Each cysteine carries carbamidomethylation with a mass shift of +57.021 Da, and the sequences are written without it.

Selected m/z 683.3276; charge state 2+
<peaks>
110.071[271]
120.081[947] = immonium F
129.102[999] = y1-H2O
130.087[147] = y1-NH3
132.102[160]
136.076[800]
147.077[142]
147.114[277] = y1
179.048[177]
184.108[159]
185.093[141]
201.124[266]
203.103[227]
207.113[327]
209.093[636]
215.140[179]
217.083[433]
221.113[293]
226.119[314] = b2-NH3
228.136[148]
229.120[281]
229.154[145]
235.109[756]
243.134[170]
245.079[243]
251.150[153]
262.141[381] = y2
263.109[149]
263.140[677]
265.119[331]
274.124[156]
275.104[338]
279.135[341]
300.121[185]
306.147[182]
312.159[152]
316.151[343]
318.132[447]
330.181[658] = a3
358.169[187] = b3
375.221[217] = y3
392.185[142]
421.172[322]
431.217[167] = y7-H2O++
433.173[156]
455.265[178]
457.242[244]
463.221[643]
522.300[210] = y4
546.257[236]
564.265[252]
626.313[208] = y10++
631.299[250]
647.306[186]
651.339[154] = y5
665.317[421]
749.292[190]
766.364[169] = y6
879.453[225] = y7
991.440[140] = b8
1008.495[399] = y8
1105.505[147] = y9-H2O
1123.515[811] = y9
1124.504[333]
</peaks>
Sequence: NKDELDEFLDK
Match confidence: 90%
Modifications: none | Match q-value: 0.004 | From protein: Ribosome biogenesis protein bop1 (bop1, A0JMQ0) | Protein positions: 195-205 | Protein's organism: Danio rerio | Neutral mass: 1364.641 Da

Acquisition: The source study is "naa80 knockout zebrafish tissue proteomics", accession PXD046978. Derived from Danio rerio. Digestion protease: trypsin. The instrument in this experiment was Orbitrap Exploris 480; ions were fragmented by HCD.